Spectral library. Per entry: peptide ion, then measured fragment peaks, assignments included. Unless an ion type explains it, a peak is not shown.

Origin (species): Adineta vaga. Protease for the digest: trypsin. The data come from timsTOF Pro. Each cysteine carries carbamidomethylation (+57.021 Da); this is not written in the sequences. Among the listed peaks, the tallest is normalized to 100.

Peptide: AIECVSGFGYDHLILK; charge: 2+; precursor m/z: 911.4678
```
pic 260.20 intensité 2 y2
pic 314.17 intensité 3 b3
pic 373.28 intensité 3 y3
pic 389.15 intensité 3 int ECV
pic 446.21 intensité 3 a4
pic 474.20 intensité 7 b4
pic 476.18 intensité 2 int ECVS
pic 486.37 intensité 3 y4
pic 545.28 intensité 3 a5
pic 573.27 intensité 6 b5
pic 623.43 intensité 6 y5
pic 660.30 intensité 5 b6
pic 699.32 intensité 2 b7-H2O
pic 717.32 intensité 2 b7
pic 738.45 intensité 5 y6
pic 836.40 intensité 2 a8
pic 864.39 intensité 3 b8
pic 901.52 intensité 3 y7
pic 958.54 intensité 14 y8
pic 1105.61 intensité 6 y9
pic 1162.63 intensité 13 y10
pic 1231.65 intensité 2 y11-H2O
pic 1249.66 intensité 22 y11
pic 1348.73 intensité 5 y12
pic 1449.65 intensité 4 b13
pic 1508.76 intensité 15 y13
pic 1562.74 intensité 2 b14
pic 1619.79 intensité 6 y14-H2O
pic 1637.80 intensité 22 y14
pic 1750.89 intensité 3 y15
pic 1821.92 intensité 100 precursor
```
Posterior probability: 99%

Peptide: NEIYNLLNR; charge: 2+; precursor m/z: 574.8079
```
pic 216.10 intensité 7 a2
pic 244.09 intensité 8 b2
pic 289.16 intensité 3 y2
pic 329.18 intensité 2 a3
pic 357.18 intensité 11 b3
pic 385.22 intensité 2 y3-NH3
pic 391.20 intensité 9 int IYN
pic 402.25 intensité 7 y3
pic 502.23 intensité 3 b4-H2O
pic 515.33 intensité 12 y4
pic 612.35 intensité 6 y5-NH3
pic 617.26 intensité 2 b5-NH3
pic 629.38 intensité 54 y5
pic 792.44 intensité 100 y6
pic 888.50 intensité 4 y7-NH3
pic 905.52 intensité 51 y7
pic 1016.54 intensité 3 y8-H2O
pic 1034.57 intensité 2 y8
pic 1148.61 intensité 3 precursor
```
Posterior probability: 99%

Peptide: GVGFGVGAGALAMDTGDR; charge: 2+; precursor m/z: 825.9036
```
pic 262.12 intensité 3 int GFG
pic 333.19 intensité 13 a4
pic 347.17 intensité 2 y3
pic 361.19 intensité 8 b4
pic 390.22 intensité 12 a5
pic 418.21 intensité 13 b5
pic 448.22 intensité 11 y4
pic 489.28 intensité 30 a6
pic 499.27 intensité 19 b6-H2O
pic 517.28 intensité 23 b6
pic 546.30 intensité 6 a7
pic 556.29 intensité 6 b7-H2O
pic 563.24 intensité 14 y5
pic 574.30 intensité 5 b7
pic 617.34 intensité 10 a8
pic 627.33 intensité 14 b8-H2O
pic 645.34 intensité 15 b8
pic 684.35 intensité 4 b9-H2O
pic 694.28 intensité 23 y6
pic 702.36 intensité 5 b9
pic 755.38 intensité 6 b10-H2O
pic 765.32 intensité 43 y7
pic 773.39 intensité 9 b10
pic 868.47 intensité 4 b11-H2O
pic 878.40 intensité 30 y8
pic 886.48 intensité 9 b11
pic 949.44 intensité 17 y9
pic 957.52 intensité 5 b12
pic 1006.46 intensité 63 y10
pic 1077.50 intensité 25 y11
pic 1088.56 intensité 3 b13
pic 1134.52 intensité 100 y12
pic 1203.58 intensité 3 b14
pic 1233.59 intensité 18 y13
pic 1290.61 intensité 29 y14
pic 1437.68 intensité 16 y15
pic 1476.69 intensité 6 b17
pic 1494.70 intensité 26 y16
pic 1593.77 intensité 3 y17
pic 1650.79 intensité 98 precursor
```
Posterior probability: 99%

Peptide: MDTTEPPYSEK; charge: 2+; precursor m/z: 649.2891
```
pic 247.07 intensité 4 b2
pic 330.11 intensité 2 b3-H2O
pic 348.12 intensité 4 b3
pic 358.18 intensité 1 int PPY
pic 363.19 intensité 3 y3
pic 431.16 intensité 6 b4-H2O
pic 445.21 intensité 1 int PPYS
pic 447.17 intensité 1 int DTTE
pic 449.17 intensité 2 b4
pic 550.22 intensité 1 a5
pic 560.20 intensité 6 b5-H2O
pic 578.21 intensité 3 b5
pic 623.31 intensité 10 y5
pic 702.35 intensité 4 y6-H2O
pic 720.36 intensité 100 y6
pic 831.39 intensité 7 y7-H2O
pic 849.40 intensité 14 y7
pic 932.44 intensité 1 y8-H2O
pic 950.45 intensité 13 y8
pic 1033.48 intensité 3 y9-H2O
pic 1051.50 intensité 14 y9
pic 1166.52 intensité 8 y10
```
Posterior probability: 99%